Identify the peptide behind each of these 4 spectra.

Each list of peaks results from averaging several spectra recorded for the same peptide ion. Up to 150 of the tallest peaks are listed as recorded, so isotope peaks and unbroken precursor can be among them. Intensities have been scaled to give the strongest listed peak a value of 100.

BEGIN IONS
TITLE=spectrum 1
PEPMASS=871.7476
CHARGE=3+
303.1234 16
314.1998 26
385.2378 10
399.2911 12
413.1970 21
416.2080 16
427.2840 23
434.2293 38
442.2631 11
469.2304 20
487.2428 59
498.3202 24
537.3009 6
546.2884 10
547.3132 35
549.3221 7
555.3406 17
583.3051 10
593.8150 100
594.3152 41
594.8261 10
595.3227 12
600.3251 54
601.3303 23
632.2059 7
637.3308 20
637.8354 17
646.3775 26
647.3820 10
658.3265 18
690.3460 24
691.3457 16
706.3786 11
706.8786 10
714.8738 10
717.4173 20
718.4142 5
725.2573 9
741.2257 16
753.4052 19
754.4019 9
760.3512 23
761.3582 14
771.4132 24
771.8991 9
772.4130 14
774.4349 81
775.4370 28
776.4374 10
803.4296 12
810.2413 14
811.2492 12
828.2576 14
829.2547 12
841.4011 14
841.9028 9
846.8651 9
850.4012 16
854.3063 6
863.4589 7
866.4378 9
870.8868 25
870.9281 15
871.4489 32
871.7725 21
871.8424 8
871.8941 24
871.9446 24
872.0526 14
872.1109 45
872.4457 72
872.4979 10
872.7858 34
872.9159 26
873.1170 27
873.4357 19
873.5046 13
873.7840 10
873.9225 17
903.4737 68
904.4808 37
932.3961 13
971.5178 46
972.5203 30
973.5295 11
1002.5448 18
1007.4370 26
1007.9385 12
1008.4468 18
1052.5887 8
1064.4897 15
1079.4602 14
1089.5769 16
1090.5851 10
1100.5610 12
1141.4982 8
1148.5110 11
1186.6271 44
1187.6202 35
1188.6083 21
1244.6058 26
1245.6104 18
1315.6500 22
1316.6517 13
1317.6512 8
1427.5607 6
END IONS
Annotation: 434.2293 y4, 547.3132 y5, 646.3775 y6, 717.4173 y7, 774.4349 y8, 903.4737 y9, 1002.5448 y10, 1089.5769 y11, 1186.6271 y12, 593.8150 y12 2+, 637.3308 y13 2+, 841.4011 y16 2+, 1007.4370 y19 2+, 303.1234 b3, 416.2080 b4, 487.2428 b5, 600.3251 b6, 760.3512 b7, 932.3961 b9, 1079.4602 b10, 1427.5607 b13, 469.2304 b5-H2O, 583.3051 b6-NH3, 413.1970 internal PSVE, 594.3152 y12 2+ isotope, 594.8261 y12 2+ 2nd isotope, 595.3227 y12 2+ 3rd isotope, 601.3303 b6 isotope, 637.8354 y13 2+ isotope, 647.3820 y6 isotope, 718.4142 y7 isotope, 761.3582 b7 isotope, 775.4370 y8 isotope, 776.4374 y8 2nd isotope, 841.9028 y16 2+ isotope, 904.4808 y9 isotope, 1007.9385 y19 2+ isotope, 1008.4468 y19 2+ 2nd isotope, 1090.5851 y11 isotope, 1187.6202 y12 isotope, 1188.6083 y12 2nd isotope
Peptide: STNLAIC[+57.0215]GDFC[+57.0215]TSPSVEGAVLSATR
Assignment confidence: almost certain
Calculated mass: 2612.2211 Da
Order taken from the database: S1-N3, G8-D9, C11-T12, S22-R25

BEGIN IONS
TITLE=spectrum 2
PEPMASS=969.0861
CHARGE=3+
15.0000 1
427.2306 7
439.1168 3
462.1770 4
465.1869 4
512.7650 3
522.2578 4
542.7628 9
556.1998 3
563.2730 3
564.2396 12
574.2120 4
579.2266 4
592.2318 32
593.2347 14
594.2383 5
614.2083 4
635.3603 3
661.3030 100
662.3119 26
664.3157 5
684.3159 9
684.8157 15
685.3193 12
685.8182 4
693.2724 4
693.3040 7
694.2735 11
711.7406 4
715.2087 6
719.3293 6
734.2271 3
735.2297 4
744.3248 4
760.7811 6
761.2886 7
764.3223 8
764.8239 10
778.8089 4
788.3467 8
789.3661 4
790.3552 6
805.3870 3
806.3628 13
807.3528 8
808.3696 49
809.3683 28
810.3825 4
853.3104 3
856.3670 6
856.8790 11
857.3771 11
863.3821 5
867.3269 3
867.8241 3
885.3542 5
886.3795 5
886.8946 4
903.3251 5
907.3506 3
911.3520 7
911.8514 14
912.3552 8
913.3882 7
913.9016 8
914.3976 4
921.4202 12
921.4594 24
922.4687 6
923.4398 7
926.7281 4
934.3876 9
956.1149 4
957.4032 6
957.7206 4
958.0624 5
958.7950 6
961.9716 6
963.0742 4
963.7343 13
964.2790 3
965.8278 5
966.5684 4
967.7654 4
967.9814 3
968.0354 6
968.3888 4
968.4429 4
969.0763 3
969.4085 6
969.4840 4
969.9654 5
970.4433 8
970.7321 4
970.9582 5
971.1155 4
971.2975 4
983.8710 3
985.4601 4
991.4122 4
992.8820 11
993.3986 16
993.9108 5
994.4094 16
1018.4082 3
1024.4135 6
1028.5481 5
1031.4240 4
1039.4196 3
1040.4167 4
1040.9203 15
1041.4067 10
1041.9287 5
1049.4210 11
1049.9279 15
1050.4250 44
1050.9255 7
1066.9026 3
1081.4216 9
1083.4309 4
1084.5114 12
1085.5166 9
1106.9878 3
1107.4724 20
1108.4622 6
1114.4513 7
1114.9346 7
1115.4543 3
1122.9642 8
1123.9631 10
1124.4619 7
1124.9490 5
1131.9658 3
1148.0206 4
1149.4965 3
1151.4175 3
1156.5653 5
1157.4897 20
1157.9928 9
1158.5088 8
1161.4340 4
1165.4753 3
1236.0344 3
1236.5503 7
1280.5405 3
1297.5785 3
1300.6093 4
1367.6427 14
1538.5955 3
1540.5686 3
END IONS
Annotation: 564.2396 y5, 661.3030 y6, 808.3696 y7, 921.4594 y8, 1084.5114 y9, 542.7628 y9 2+, 1367.6427 y12, 684.3159 y12 2+, 764.3223 y13 2+, 856.3670 y15 2+, 913.3882 y17 2+, 993.3986 y18 2+, 1050.4250 y19 2+, 1106.9878 y20 2+, 1157.4897 y21 2+, 592.2318 b6, 693.2724 b7, 806.3628 b8, 1538.5955 b15, 790.3552 y7-H2O, 1041.4067 y19-H2O 2+, 574.2120 b6-H2O, 788.3467 b8-H2O, 963.0742 precursor-H2O 3+, 969.0763 precursor 3+, 593.2347 b6 isotope, 594.2383 b6 2nd isotope, 662.3119 y6 isotope, 764.8239 y13 2+ isotope, 807.3528 b8 isotope, 809.3683 y7 isotope, 810.3825 y7 2nd isotope, 856.8790 y15 2+ isotope, 857.3771 y15 2+ 2nd isotope, 913.9016 y17 2+ isotope, 914.3976 y17 2+ 2nd isotope, 922.4687 y8 isotope, 969.4085 precursor 3+ isotope, 993.9108 y18 2+ isotope, 1050.9255 y19 2+ isotope, 1085.5166 y9 isotope, 1157.9928 y21 2+ isotope, 1158.5088 y21 2+ 2nd isotope
Peptide: SC[+57.0215]STGVTLNC[+57.0215]GGPSC[+57.0215]PDAYLFPSDNTK
Assignment confidence: highly likely
Calculated mass: 2904.2364 Da
Order taken from the database: S1-V6, P13-S14, P16-A18, S23-K27

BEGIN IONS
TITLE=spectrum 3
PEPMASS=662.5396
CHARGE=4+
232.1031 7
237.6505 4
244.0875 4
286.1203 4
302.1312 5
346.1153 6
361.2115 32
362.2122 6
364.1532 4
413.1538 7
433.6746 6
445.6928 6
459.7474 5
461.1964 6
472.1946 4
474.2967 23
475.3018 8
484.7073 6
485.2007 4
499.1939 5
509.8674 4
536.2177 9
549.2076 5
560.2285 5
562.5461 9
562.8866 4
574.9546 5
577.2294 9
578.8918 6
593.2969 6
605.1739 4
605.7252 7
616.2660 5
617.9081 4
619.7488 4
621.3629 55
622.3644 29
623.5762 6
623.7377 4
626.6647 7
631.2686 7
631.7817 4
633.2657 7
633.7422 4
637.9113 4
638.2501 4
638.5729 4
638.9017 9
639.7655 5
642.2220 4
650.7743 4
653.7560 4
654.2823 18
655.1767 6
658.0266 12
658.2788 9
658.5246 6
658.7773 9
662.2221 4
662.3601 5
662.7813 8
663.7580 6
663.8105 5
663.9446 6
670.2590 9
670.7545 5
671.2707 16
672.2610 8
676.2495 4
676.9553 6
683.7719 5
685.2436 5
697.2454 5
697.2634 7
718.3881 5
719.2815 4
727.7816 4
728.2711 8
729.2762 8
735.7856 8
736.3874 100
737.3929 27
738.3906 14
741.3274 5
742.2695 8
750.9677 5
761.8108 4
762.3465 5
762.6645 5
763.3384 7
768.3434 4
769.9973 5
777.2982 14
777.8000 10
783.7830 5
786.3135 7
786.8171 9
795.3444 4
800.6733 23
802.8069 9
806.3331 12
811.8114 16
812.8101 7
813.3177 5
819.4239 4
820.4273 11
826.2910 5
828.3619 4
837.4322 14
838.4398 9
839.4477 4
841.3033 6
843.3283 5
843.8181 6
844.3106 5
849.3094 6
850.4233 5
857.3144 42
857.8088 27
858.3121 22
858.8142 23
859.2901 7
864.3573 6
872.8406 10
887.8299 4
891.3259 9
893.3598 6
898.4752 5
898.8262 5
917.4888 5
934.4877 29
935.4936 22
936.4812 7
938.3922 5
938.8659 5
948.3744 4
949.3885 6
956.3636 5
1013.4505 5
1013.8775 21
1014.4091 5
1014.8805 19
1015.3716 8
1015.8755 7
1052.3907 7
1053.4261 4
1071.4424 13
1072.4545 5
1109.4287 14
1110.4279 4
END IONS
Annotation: 361.2115 y3, 474.2967 y4, 237.6505 y4 2+, 621.3629 y5, 736.3874 y6, 837.4322 y7, 934.4877 y8, 806.3331 y20 3+, 346.1153 b3, 633.7422 b10 2+, 777.2982 b13 2+, 857.3144 b14 2+, 956.3636 b16 2+, 637.9113 b16 3+, 1013.8775 b17 2+, 676.2495 b17 3+, 819.4239 y7-H2O, 658.0266 precursor-H2O 4+, 658.2788 precursor-NH3 4+, 461.1964 internal PTDF, 362.2122 y3 isotope, 475.3018 y4 isotope, 622.3644 y5 isotope, 638.2501 b16 3+ isotope, 658.5246 precursor-NH3 4+ isotope, 658.7773 precursor-NH3 4+ 2nd isotope, 737.3929 y6 isotope, 738.3906 y6 2nd isotope, 777.8000 b13 2+ isotope, 838.4398 y7 isotope, 839.4477 y7 2nd isotope, 857.8088 b14 2+ isotope, 858.3121 b14 2+ 2nd isotope, 858.8142 b14 2+ 3rd isotope, 935.4936 y8 isotope, 936.4812 y8 2nd isotope
Peptide: TEDC[+57.0215]VGC[+57.0215]KRC[+57.0215]ESAC[+57.0215]PTDFLSVR
Assignment confidence: highly likely
Calculated mass: 2646.1295 Da
Order taken from the database: T1-E2, C4-C10, E11-A13, S20-R22

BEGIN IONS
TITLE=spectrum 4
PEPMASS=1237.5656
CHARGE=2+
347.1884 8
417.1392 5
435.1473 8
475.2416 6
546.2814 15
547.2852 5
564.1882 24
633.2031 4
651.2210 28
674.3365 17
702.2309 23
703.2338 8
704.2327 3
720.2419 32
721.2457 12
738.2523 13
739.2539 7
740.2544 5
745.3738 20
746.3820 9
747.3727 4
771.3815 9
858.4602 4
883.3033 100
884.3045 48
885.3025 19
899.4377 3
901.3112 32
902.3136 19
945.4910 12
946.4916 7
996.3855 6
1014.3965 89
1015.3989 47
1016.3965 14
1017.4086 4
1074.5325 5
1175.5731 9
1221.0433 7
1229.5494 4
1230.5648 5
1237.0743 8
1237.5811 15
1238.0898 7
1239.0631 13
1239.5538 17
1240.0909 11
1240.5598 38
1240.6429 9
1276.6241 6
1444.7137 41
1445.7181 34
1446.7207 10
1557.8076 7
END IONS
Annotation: 347.1884 y3, 475.2416 y4, 546.2814 y5, 674.3365 y6, 745.3738 y7, 858.4602 y8, 945.4910 y9, 1074.5325 y10, 1175.5731 y11, 1276.6241 y12, 435.1473 b4, 564.1882 b5, 651.2210 b6, 738.2523 b7, 901.3112 b8, 1014.3965 b9, 417.1392 b4-H2O, 633.2031 b6-H2O, 720.2419 b7-H2O, 883.3033 b8-H2O, 996.3855 b9-H2O, 547.2852 y5 isotope, 721.2457 b7-H2O isotope, 739.2539 b7 isotope, 740.2544 b7 2nd isotope, 746.3820 y7 isotope, 747.3727 y7 2nd isotope, 884.3045 b8-H2O isotope, 885.3025 b8-H2O 2nd isotope, 902.3136 b8 isotope, 946.4916 y9 isotope, 1015.3989 b9 isotope, 1016.3965 b9 2nd isotope, 1017.4086 b9 3rd isotope
Peptide: [+42.0106]-SSSMESSYLP[+15.9949]ATTESLAQAQEAK
Assignment confidence: almost certain
Calculated mass: 2473.1166 Da
Order taken from the database: S1-M4, P10-A11, E21-K23

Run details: Taxonomy: Zea mays. Fragmentation used: CID.